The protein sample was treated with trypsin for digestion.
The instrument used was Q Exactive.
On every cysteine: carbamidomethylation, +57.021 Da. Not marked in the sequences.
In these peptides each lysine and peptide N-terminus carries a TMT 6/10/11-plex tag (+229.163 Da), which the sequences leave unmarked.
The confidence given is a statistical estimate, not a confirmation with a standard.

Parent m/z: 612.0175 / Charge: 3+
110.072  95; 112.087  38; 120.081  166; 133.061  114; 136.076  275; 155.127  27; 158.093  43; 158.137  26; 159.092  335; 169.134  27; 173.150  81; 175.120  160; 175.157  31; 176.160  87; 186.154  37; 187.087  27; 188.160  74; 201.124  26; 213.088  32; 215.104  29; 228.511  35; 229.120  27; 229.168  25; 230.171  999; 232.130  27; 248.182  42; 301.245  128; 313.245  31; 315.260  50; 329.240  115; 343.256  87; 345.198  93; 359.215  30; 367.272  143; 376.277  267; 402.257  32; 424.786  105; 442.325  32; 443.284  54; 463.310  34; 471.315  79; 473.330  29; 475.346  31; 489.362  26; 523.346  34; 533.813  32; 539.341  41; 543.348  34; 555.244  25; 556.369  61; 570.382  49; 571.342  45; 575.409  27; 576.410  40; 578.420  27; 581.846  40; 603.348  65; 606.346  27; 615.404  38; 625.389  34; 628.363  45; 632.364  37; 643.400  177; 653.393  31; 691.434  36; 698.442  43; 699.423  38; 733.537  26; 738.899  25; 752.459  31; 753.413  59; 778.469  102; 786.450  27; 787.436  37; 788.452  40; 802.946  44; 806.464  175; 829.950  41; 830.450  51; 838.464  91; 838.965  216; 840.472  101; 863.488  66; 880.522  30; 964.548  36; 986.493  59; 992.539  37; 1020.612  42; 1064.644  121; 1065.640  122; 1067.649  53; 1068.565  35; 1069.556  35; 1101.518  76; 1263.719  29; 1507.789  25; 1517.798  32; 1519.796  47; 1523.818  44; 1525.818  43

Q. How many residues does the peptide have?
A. The peptide has 10 residues.

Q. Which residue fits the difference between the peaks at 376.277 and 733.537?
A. Gap of 357.260 observed, consistent with residue mass 357.258 for lysine (K) with a TMT 6/10/11-plex tag.

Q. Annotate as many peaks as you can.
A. {"whole tag": 230.171, "immonium W": 159.092, "y1": 376.277, "y2²⁺": 367.272, "a1": 301.245, "b1": 329.240, "y3²⁺": 424.786, "b8": 1101.518, "y9²⁺": 753.413, "b7": 986.493, "b2": 443.284, "b3": 571.342, "b4": 628.363, "y5": 1020.612, "y7²⁺": 632.364, "a3": 543.348, "y7": 1263.719, "precursor-NH3³⁺": 606.346, "y2": 733.537}

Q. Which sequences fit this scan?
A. VNQGWGDDKK, probability 99%

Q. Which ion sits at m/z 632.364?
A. The ion y7²⁺ gives the peak at m/z 632.364; it corresponds to the last 7 residues (GWGDDKK), charge 2+.

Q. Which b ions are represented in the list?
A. b1, b2, b3, b4, b7 and b8.

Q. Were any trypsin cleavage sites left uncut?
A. The enzyme failed to cut after K9, giving a count of 1.